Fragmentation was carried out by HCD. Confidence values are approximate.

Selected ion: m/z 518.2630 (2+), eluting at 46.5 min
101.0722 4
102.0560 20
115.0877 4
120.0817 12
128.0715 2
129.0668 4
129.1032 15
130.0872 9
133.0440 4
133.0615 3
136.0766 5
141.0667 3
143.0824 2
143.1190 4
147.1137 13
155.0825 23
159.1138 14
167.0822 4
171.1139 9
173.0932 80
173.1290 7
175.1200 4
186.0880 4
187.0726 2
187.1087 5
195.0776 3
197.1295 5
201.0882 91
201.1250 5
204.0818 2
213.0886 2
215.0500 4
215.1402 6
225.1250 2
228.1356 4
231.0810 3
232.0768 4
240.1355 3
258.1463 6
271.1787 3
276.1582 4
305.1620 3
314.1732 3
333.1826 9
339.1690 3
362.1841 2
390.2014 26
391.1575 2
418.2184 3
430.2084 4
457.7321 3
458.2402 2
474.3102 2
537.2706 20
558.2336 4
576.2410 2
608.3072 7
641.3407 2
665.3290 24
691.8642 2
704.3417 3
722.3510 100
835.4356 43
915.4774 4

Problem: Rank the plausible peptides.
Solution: AEIGGAFGGEK (confidence 99%)

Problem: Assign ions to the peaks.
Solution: 147.1137 [y1] | 276.1582 [y2] | 333.1826 [y3] | 390.2014 [y4] | 537.2706 [y5] | 608.3072 [y6] | 665.3290 [y7] | 722.3510 [y8] | 835.4356 [y9] | 418.2184 [y9²⁺] | 201.0882 [b2] | 314.1732 [b3] | 129.1032 [y1-H2O] | 130.0872 [y1-NH3] | 258.1463 [y2-H2O] | 704.3417 [y8-H2O] | 173.0932 [a2] | 101.0722 [int(GA-CO)] | 129.0668 [int(GA)] | 143.1190 [int(IG-CO)] | 171.1139 [int(IG)] | 186.0880 [int(GGA)] | 187.0726 [int(GE)] | 228.1356 [int(IGG)] | 102.0560 [imm. E] | 120.0817 [imm. F]